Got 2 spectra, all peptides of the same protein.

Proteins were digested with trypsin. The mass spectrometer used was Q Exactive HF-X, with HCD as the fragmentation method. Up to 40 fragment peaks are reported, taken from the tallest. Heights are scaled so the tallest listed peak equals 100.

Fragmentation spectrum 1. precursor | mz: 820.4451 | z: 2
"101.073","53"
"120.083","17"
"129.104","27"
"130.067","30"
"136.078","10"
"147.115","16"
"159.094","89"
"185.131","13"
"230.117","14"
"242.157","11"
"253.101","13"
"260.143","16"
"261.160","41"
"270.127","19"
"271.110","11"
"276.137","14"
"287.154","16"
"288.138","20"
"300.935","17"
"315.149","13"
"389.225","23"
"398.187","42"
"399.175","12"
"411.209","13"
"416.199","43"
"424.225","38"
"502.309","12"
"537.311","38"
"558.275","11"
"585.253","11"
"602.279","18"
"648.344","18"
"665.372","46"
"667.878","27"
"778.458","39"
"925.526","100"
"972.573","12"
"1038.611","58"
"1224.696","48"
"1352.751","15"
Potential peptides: {"WTQWIFIQLYNK": "99%"}
Fragment assignments:
* 101.073 = imm Q
* 120.083 = imm F
* 129.104 = y1-H2O
* 136.078 = imm Y
* 147.115 = y1
* 159.094 = imm W
* 230.117 = int. TQ
* 260.143 = a2
* 261.160 = y2
* 270.127 = b2-H2O
* 287.154 = int. QW-CO
* 288.138 = b2
* 315.149 = int. QW
* 389.225 = int. FIQ
* 398.187 = b3-H2O
* 399.175 = b3-NH3
* 416.199 = b3
* 424.225 = y3
* 502.309 = int. IFIQ
* 537.311 = y4
* 585.253 = b4-NH3
* 602.279 = b4
* 648.344 = y5-NH3
* 665.372 = y5
* 778.458 = y6
* 925.526 = y7
* 1038.611 = y8
* 1224.696 = y9
* 1352.751 = y10

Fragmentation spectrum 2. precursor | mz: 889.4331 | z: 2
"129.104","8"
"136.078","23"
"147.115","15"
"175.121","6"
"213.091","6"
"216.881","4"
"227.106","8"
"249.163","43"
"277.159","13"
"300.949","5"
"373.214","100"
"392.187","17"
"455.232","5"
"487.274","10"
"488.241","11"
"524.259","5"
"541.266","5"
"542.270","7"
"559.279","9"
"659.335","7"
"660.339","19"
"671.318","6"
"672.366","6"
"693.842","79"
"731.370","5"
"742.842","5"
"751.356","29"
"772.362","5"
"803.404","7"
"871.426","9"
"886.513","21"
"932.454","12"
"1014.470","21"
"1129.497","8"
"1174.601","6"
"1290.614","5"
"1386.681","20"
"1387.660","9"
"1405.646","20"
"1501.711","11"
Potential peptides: {"YIDPDNKEMLADPEK": "99%"}
Fragment assignments:
* 129.104 = y1-H2O
* 136.078 = imm Y
* 147.115 = y1
* 213.091 = int. DP
* 227.106 = int. PE
* 249.163 = a2
* 277.159 = b2
* 373.214 = y3
* 392.187 = b3
* 455.232 = int. PDNK
* 488.241 = y4
* 541.266 = y5-H2O
* 559.279 = y5
* 672.366 = y6
* 693.842 = y12(2+)
* 751.356 = y13(2+)
* 803.404 = y7
* 932.454 = y8
* 1174.601 = y10
* 1290.614 = b11
* 1386.681 = y12
* 1405.646 = b12
* 1501.711 = y13

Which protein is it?
Leucine--tRNA ligase (leuS, A0A2X0SDT2, Brochothrix thermosphacta).

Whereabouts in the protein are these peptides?
WTQWIFIQLYNK (134-145), YIDPDNKEMLADPEK (503-517).

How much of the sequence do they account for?
Coverage = 27/805 residues = 3%.